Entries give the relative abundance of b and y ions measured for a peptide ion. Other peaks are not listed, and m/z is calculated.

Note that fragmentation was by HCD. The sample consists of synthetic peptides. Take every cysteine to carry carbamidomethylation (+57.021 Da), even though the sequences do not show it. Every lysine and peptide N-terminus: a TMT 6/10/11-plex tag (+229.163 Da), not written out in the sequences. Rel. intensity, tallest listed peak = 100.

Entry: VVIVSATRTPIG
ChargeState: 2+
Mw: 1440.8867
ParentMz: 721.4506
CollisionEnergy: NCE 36
peak_mz: [189.123,286.176,329.239,387.224,428.307,528.342,541.391,543.325,578.866,627.393,640.460,644.373,683.935,715.410,727.492,798.529,802.442,899.576,901.510,1014.594,1113.663,1156.725]
RelativeIntensity: [3,28,100,7,69,39,44,4,17,2,28,4,11,8,15,10,23,6,29,31,47,1]
label: ["y2+","y3+","b1+","y4+","b2+","b8++","b3+","y5+","b9++","b10++","b4+","y6+","b11++","y7+","b5+","b6+","y8+","b7+","y9+","y10+","y11+","b9+"]

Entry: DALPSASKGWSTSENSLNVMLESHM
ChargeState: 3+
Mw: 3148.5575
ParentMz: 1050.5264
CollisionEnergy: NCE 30
peak_mz: [287.117,345.197,374.149,416.234,503.192,529.318,614.869,616.276,643.379,736.419,747.316,779.935,830.459,873.975,938.496,960.428,995.518,1039.034,1095.576,1152.597,1202.131,1267.652,1311.130,1324.194,1388.715]
RelativeIntensity: [77,22,76,14,26,76,22,36,16,45,39,18,18,12,24,20,59,21,47,100,82,64,36,45,39]
label: ["y2+","b1+","y3+","b2+","y4+","b3+","b8++","y5+","b9++","b10++","y6+","b11++","b12++","b13++","b14++","y8+","b15++","b16++","b17++","b18++","b19++","b20++","y22++","b21++","b22++"]

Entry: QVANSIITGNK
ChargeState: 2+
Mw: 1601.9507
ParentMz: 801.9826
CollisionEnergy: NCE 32
peak_mz: [358.229,376.276,457.297,490.319,528.334,547.340,642.377,648.388,729.409,761.472,842.493,874.556,955.577,961.588,1056.625,1075.631,1146.668,1227.689,1245.736]
RelativeIntensity: [100,92,70,13,45,45,32,83,56,67,53,26,49,33,21,40,65,19,73]
label: ["b1+","y1+","b2+","y2+","b3+","y3+","b4+","y4+","b5+","y5+","b6+","y6+","b7+","y7+","b8+","y8+","y9+","b10+","y10+"]

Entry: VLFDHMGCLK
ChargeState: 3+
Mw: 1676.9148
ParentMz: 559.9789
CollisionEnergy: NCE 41
peak_mz: [329.239,376.276,421.242,442.323,489.360,515.273,589.391,649.390,704.418,706.412,837.452,841.477]
RelativeIntensity: [21,28,17,21,15,2,11,9,100,45,12,4]
label: ["b1+","y1+","b5++","b2+","y2+","b7++","b3+","y3+","b4+","y4+","y5+","b5+"]

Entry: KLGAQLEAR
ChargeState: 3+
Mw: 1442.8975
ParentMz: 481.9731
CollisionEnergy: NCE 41
peak_mz: [175.119,246.156,294.218,350.760,375.199,379.270,414.789,429.246,478.818,488.283,535.360,587.428,599.882,616.341,687.378,744.400,757.534,828.571,857.484,956.629]
RelativeIntensity: [100,98,16,9,6,19,36,4,97,9,20,5,19,8,7,24,4,8,23,4]
label: ["y1+","y2+","b1++","b2++","y3+","b3++","b4++","y8++","b5++","y4+","b6++","b1+","b7++","y5+","y6+","y7+","b3+","b4+","y8+","b5+"]

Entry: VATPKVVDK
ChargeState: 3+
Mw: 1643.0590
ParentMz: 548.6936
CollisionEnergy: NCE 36
peak_mz: [329.239,376.276,400.276,478.321,491.303,501.323,527.855,572.379,577.389,590.371,622.903,634.903,658.421,689.440,1046.697,1143.750,1315.835]
RelativeIntensity: [50,100,31,27,23,41,28,79,22,31,33,89,84,18,3,9,3]
label: ["b1+","y1+","b2+","b5++","y2+","b3+","b6++","y6++","b7++","y3+","y7++","b8++","y8++","y4+","y5+","y6+","y8+"]

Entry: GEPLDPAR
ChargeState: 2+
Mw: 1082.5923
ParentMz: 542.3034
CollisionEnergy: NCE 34
peak_mz: [175.119,287.192,343.209,416.234,626.371,668.373,741.398,909.488]
RelativeIntensity: [13,1,100,12,2,3,54,1]
label: ["y1+","b1+","y3+","b2+","b4+","y6+","b5+","b7+"]

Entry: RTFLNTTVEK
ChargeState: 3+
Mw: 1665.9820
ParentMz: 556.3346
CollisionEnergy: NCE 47
peak_mz: [193.639,244.163,317.697,374.239,376.276,386.271,431.261,481.785,487.319,505.318,532.309,581.843,604.387,634.387,646.364,705.434,747.471,806.482,861.514,920.525,962.562,1063.610]
RelativeIntensity: [12,22,17,14,94,11,40,13,23,100,9,1,44,10,2,19,9,6,10,2,1,2]
label: ["b1++","b2++","b3++","b4++","y1+","b1+","b5++","b6++","b2+","y2+","b7++","b8++","y3+","b3+","b9++","y4+","b4+","y5+","b5+","y6+","b6+","b7+"]

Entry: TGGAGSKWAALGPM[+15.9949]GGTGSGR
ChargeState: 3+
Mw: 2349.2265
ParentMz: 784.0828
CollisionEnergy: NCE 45
peak_mz: [175.119,232.140,319.172,331.218,376.194,388.239,445.261,477.242,509.308,516.298,534.263,573.319,591.284,602.348,637.867,660.351,673.385,729.927,738.320,758.438,889.464,1016.538,1203.689,1274.726,1345.763]
RelativeIntensity: [56,27,12,36,53,19,28,13,71,27,22,26,62,67,100,31,72,19,2,32,3,7,6,11,3]
label: ["y1+","y2+","y3+","b1+","y4+","b2+","b3+","y5+","b7++","b4+","y6+","b5+","y7+","b8++","b9++","b6+","b10++","b11++","y8+","b12++","y16++","b18++","b8+","b9+","b10+"]

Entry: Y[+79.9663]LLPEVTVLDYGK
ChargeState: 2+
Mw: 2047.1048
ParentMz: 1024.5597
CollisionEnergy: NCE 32
peak_mz: [376.276,433.297,473.200,586.284,596.361,699.368,711.387,824.472,923.540,925.463,1123.656,1125.579,1337.732,1349.751,1452.759,1462.835,1575.920]
RelativeIntensity: [42,20,25,41,58,100,19,19,8,13,9,3,5,66,14,9,5]
label: ["y1+","y2+","b1+","b2+","y3+","b3+","y4+","y5+","y6+","b5+","y8+","b7+","b9+","y10+","b10+","y11+","y12+"]

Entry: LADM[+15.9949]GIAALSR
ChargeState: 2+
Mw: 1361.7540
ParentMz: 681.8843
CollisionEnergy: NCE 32
peak_mz: [175.119,262.151,343.254,375.235,414.291,446.272,517.309,529.318,630.393,676.354,687.415,733.375,834.450,846.459,917.496,949.477,988.534,1020.514,1101.618,1188.650]
RelativeIntensity: [48,6,46,5,22,5,9,100,5,4,27,13,30,9,8,9,18,16,8,11]
label: ["y1+","y2+","b1+","y3+","b2+","y4+","y5+","b3+","y6+","b4+","y7+","b5+","y8+","b6+","b7+","y9+","b8+","y10+","b9+","b10+"]

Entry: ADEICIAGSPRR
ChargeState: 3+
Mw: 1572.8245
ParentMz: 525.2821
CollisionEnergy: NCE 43
peak_mz: [175.119,214.640,258.156,286.667,301.207,322.185,378.727,416.234,428.273,458.743,515.285,545.277,572.326,579.806,637.320,643.363,658.361,700.364,756.448,818.392,916.478]
RelativeIntensity: [50,4,2,4,8,8,3,55,5,5,5,100,9,4,1,13,36,1,3,13,2]
label: ["y1+","y3++","y4++","y5++","b1+","y6++","y7++","b2+","y3+","y8++","y9++","b3+","y5+","y10++","y11++","y6+","b4+","b11++","y7+","b5+","y8+"]

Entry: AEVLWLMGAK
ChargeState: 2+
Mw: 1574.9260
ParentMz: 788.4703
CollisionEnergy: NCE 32
peak_mz: [301.207,376.276,430.250,447.313,504.334,529.318,635.375,642.402,748.459,828.482,934.538,941.566,1047.622,1072.606,1129.628,1146.691,1200.665,1275.733]
RelativeIntensity: [24,37,66,16,67,72,69,100,63,57,65,51,42,23,10,18,11,12]
label: ["b1+","y1+","b2+","y2+","y3+","b3+","y4+","b4+","y5+","b5+","y6+","b6+","y7+","b7+","b8+","y8+","b9+","y9+"]

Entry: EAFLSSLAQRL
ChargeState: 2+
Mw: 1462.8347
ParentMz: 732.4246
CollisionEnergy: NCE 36
peak_mz: [132.102,288.203,359.213,416.262,430.250,487.299,577.318,600.383,666.877,687.415,690.402,774.447,777.434,864.466,887.531,977.551,1034.599,1048.588,1105.636,1176.646]
RelativeIntensity: [3,11,100,7,59,12,58,6,31,11,38,32,22,37,20,17,19,19,31,7]
label: ["y1+","y2+","b1+","y3+","b2+","y4+","b3+","y5+","b10++","y6+","b4+","y7+","b5+","b6+","y8+","b7+","y9+","b8+","y10+","b9+"]